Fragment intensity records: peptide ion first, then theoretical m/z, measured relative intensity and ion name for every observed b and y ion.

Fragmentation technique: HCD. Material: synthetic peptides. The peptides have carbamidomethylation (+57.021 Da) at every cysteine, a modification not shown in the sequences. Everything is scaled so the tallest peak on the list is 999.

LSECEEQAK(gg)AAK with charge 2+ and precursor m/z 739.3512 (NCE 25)
147.113 (250) [y1]; 201.123 (120) [b2]; 218.150 (230) [y2]; 289.187 (639) [y3]; 330.166 (130) [b3]; 490.197 (200) [b4]; 531.325 (340) [y4]; 574.772 (579) [y9++]; 602.362 (380) [y5]; 619.239 (110) [b5];
630.780 (220) [b10++]; 639.293 (979) [y10++]; 682.809 (999) [y11++]; 859.463 (579) [y7]; 947.378 (190) [b8]; 988.506 (619) [y8]; 1148.536 (709) [y9]; 1189.515 (330) [b9]; 1260.552 (220) [b10]; 1277.579 (290) [y10];
1331.590 (250) [b11]

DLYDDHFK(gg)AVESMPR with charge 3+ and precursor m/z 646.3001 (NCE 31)
175.119 (30) [y1]; 229.118 (200) [b2]; 272.172 (90) [y2]; 392.182 (10) [b3]; 403.212 (30) [y3]; 490.244 (240) [y4]; 516.269 (20) [y8++]; 589.803 (40) [y9++]; 610.273 (20) [b9++]; 619.287 (330) [y5];
658.332 (120) [y10++]; 715.846 (170) [y11++]; 718.355 (180) [y6]; 759.294 (20) [b6]; 773.359 (320) [y12++]; 789.392 (260) [y7]; 854.891 (999) [y13++]; 906.363 (20) [b7]; 911.433 (10) [y14++]; 1031.530 (90) [y8];
1178.599 (90) [y9]; 1219.538 (30) [b9]

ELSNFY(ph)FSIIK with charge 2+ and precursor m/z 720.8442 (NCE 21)
147.113 (350) [y1]; 243.134 (290) [b2]; 260.197 (380) [y2]; 330.166 (100) [b3]; 373.281 (80) [y3]; 444.209 (30) [b4]; 460.313 (210) [y4]; 499.243 (70) [y7++]; 556.265 (400) [y8++]; 591.277 (370) [b5];
599.781 (999) [y9++]; 607.381 (440) [y5]; 656.323 (160) [y10++]; 834.307 (20) [b6]; 850.411 (859) [y6]; 997.479 (579) [y7]; 1111.522 (320) [y8]; 1181.491 (60) [b9]; 1198.554 (649) [y9]; 1294.576 (40) [b10]

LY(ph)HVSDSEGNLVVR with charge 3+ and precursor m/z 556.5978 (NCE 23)
175.119 (180) [y1]; 243.674 (60) [y4++]; 274.187 (420) [y2]; 300.695 (70) [y5++]; 329.206 (30) [y6++]; 340.644 (90) [b5++]; 373.256 (989) [y3]; 398.157 (220) [b6++]; 437.243 (30) [y8++]; 441.673 (240) [b7++];
486.340 (500) [y4]; 494.180 (100) [b3]; 506.195 (400) [b8++]; 534.705 (230) [b9++]; 591.727 (400) [b10++]; 593.248 (110) [b4]; 600.383 (300) [y5]; 648.269 (300) [b11++]; 657.404 (999) [y6]; 680.280 (90) [b5];
697.803 (20) [b12++]; 777.851 (20) [y13++]; 786.447 (120) [y7]; 795.307 (270) [b6]; 873.479 (90) [y8]; 882.339 (170) [b7]; 988.506 (20) [y9]; 1011.382 (140) [b8]; 1068.403 (140) [b9]; 1182.446 (180) [b10]

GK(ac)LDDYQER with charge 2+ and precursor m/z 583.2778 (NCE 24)
175.119 (40) [y1]; 228.134 (809) [b2]; 304.162 (50) [y2]; 341.218 (210) [b3]; 432.220 (60) [y3]; 456.245 (30) [b4]; 469.714 (20) [y7++]; 554.767 (80) [y8++]; 571.272 (30) [b5]; 595.283 (100) [y4];
710.310 (140) [y5]; 734.336 (20) [b6]; 825.337 (669) [y6]; 862.394 (10) [b7]; 938.421 (999) [y7]

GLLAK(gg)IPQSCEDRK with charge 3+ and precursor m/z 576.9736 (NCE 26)
171.113 (150) [b2]; 284.197 (170) [b3]; 303.214 (40) [y2]; 355.234 (40) [b4]; 397.677 (20) [y6++]; 418.241 (10) [y3]; 510.232 (280) [y8++]; 547.283 (20) [y4]; 566.774 (180) [y9++]; 597.372 (40) [b5];
687.843 (430) [y10++]; 707.314 (20) [y5]; 710.456 (60) [b6]; 723.362 (999) [y11++]; 779.904 (759) [y12++]; 794.346 (80) [y6]; 922.405 (10) [y7]; 1019.457 (260) [y8]; 1132.542 (40) [y9]

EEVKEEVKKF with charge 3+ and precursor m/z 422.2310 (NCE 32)
166.086 (400) [y1]; 211.642 (20) [y3++]; 259.092 (200) [b2]; 261.176 (599) [y4++]; 294.181 (669) [y2]; 325.697 (40) [y5++]; 358.161 (110) [b3]; 390.219 (90) [y6++]; 422.276 (639) [y3]; 454.266 (999) [y7++];
486.256 (250) [b4]; 503.800 (490) [y8++]; 521.345 (210) [y4]; 550.303 (909) [b9++]; 568.322 (80) [y9++]; 650.387 (120) [y5]; 744.341 (30) [b6]; 779.430 (310) [y6]; 907.525 (60) [y7]; 971.504 (20) [b8]

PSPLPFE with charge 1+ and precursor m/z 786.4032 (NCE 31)
185.092 (130) [b2]; 282.145 (100) [b3]; 295.129 (110) [y2]; 392.182 (999) [y3]; 395.229 (300) [b4]; 492.282 (50) [b5]; 505.266 (40) [y4]; 602.318 (160) [y5]; 689.350 (30) [y6]

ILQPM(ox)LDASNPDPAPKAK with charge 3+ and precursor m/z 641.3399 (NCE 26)
227.175 (170) [b2]; 306.197 (90) [y6++]; 355.234 (220) [b3]; 412.237 (180) [y8++]; 443.298 (80) [y4]; 469.259 (20) [y9++]; 514.335 (10) [y5]; 548.293 (20) [y11++]; 599.322 (10) [b5]; 605.807 (20) [y12++];
611.388 (480) [y6]; 662.349 (20) [y13++]; 712.406 (20) [b6]; 726.414 (30) [y7]; 735.867 (20) [y14++]; 784.393 (999) [y15++]; 823.467 (160) [y8]; 827.433 (20) [b7]; 848.422 (110) [y16++]; 898.470 (30) [b8];
904.964 (30) [y17++]; 937.510 (20) [y9]; 985.502 (20) [b9]; 1024.542 (20) [y10]; 1095.579 (20) [y11]; 1099.545 (50) [b10]; 1210.606 (10) [y12]; 1323.690 (20) [y13]

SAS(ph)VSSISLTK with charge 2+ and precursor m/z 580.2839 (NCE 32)
147.113 (110) [y1]; 159.076 (20) [b2]; 248.160 (190) [y2]; 326.075 (80) [b3]; 361.245 (60) [y3]; 448.277 (180) [y4]; 561.361 (70) [y5]; 648.393 (190) [y6]; 735.425 (999) [y7]; 834.493 (210) [y8]